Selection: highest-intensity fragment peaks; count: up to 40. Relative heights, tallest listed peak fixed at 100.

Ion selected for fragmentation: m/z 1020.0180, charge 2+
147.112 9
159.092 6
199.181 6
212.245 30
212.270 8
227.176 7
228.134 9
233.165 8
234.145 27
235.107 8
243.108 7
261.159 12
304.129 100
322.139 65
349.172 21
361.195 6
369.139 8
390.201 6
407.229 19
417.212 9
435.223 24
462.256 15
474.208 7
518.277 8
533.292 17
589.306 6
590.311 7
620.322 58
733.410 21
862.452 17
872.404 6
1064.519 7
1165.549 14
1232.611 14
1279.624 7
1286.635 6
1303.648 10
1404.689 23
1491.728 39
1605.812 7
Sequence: SSFLLSTANQQEISALDSK
Confidence in the match: 0.99
Alternatives: nothing close
Modified residues: none
Calculated mass: 2038.0219 Da
Mass error: -0.2 ppm
Intensity explained: 78%
Bonds covered: 14 of 18
From protein: SWI/SNF-related matrix-associated actin-dependent regulator of chromatin subfamily D member 3 (SMARCD3, Q6STE5)
Precursor neutral mass: 2038.021 Da
Specificity: one end was not made by the enzyme
Stretches of unproven order: S1-F3, N9-Q11
What each peak is: 147.112 y1 +K, 234.145 y2 +S, 349.172 y3 +D, 462.256 y4 +L, 533.292 y5 +A, 620.322 y6 +S, 733.410 y7 +I, 862.452 y8 +E, 1232.611 y11 +NQQ, 1303.648 y12 +A, 1404.689 y13 +T, 1491.728 y14 +S, 322.139 b3 +SSF, 435.223 b4 +L, 304.129 b3-H2O, 417.212 b4-H2O, 407.229 a4, 199.181 int. LL-CO, 227.176 int. LL, 233.165 int. FL-CO, 235.107 int. SF, 243.108 int. NQ, 261.159 int. FL

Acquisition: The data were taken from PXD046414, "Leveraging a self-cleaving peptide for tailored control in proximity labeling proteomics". The specimen is from Homo sapiens. Conditions of this sample: material: cells; extract: streptavidin pull-down of biotinylated proteins. Cleaved with trypsin. The mass spectrometer was Q Exactive HF. The software merged each recognised isotope cluster into one peak at charge 1.